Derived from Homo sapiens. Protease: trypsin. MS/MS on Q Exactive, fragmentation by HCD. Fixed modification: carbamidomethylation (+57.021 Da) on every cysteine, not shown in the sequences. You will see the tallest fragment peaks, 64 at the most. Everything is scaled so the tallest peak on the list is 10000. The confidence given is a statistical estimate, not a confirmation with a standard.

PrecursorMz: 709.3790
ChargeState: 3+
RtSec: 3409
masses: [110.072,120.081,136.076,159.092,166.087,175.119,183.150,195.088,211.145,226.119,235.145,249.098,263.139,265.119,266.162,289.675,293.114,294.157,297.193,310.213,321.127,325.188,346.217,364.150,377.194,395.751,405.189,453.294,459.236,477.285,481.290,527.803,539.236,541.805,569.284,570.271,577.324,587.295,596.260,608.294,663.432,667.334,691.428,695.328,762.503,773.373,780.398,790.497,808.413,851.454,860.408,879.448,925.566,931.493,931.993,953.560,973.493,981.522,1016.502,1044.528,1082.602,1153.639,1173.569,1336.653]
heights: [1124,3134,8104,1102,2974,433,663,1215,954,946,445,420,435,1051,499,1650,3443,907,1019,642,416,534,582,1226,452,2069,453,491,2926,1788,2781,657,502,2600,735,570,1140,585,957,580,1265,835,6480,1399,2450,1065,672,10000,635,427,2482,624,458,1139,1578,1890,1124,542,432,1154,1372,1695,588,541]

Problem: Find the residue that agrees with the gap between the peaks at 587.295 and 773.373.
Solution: The difference is 186.078, which corresponds to tryptophan (W), residue mass 186.079.

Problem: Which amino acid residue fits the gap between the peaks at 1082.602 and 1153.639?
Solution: For a gap of 71.037, the match is alanine (A), with residue mass 71.037.

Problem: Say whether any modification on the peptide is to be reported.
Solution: Negative.

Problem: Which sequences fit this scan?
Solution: RPAGVPLVYEALSWQHGVF (near certain)

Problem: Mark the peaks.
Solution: 790.497: b8, 136.076: imm. Y, 691.428: b7, 293.114: int(YE), 120.081: imm. F, 166.087: y1, 459.236: y4, 481.290: b5, 541.805: b10^2, 860.408: y7, 762.503: a8, 395.751: b8^2, 953.560: b9, 477.285: b9^2, 1153.639: b11, 289.675: b6^2, 931.993: b17^2 iso1, 1082.602: b10, 663.432: a7, 364.150: int(YEA), 195.088: int(HG), 1044.528: y9, 577.324: b11^2, 931.493: b17^2, 973.493: y8, 110.072: imm. H, 159.092: imm. W, 773.373: y6, 265.119: int(YE-28), 211.145: int(PL), 226.119: int(PAG), 294.157: int(HGV), 183.150: int(PL-28), 310.213: int(VPL), 1173.569: y10, 587.295: y5, 346.217: b7^2, 570.271: y5-17, 325.188: int(PAGV), 539.236: int(SWQH), 453.294: a5, 925.566: a9, 235.145: int(VY-28), 263.139: int(VY)

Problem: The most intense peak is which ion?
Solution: The peak at m/z 790.497 is the ion b8, which here means the first 8 residues (RPAGVPLV), charge 1+.

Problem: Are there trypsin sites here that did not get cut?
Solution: No missed cleavages.